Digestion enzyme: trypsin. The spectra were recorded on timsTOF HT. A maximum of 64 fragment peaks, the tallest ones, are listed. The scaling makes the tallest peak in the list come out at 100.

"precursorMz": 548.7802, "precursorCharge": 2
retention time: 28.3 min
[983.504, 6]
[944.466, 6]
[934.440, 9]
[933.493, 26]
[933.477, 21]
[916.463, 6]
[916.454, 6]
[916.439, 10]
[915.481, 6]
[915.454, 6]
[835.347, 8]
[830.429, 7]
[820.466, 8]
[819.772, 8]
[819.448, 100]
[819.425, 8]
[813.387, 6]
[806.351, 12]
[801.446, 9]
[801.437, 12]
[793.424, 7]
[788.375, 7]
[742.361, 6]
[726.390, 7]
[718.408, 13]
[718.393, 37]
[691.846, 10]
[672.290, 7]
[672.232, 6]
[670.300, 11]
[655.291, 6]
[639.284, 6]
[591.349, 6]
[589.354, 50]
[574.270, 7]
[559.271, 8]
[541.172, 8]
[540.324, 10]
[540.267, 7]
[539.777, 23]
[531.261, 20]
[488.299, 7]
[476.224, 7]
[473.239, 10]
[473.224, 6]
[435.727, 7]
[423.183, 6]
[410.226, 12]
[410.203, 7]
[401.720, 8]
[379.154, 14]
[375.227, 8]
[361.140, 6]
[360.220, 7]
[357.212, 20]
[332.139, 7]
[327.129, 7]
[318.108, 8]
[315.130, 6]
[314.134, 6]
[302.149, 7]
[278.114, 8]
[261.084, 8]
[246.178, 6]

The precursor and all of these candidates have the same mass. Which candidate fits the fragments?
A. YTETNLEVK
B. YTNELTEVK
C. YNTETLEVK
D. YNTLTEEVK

Option C. Number of matched b and y ions: 4 for A, 6 for B, 10 for C and 8 for D.

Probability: 99%
Matched peaks: 246.18 [y2], 261.08 [b2-17], 278.11 [b2], 357.21 [y3-18], 375.23 [y3], 379.15 [b3], 401.72 [y7-17^2], 410.23 [y7^2], 473.22 [int ETLE], 488.30 [y4], 539.78 [p-18^2], 540.27 [p-17^2], 589.35 [y5], 718.39 [y6], 801.44 [y7-18], 819.45 [y7], 915.48 [y8-18], 916.46 [y8-17], 933.49 [y8]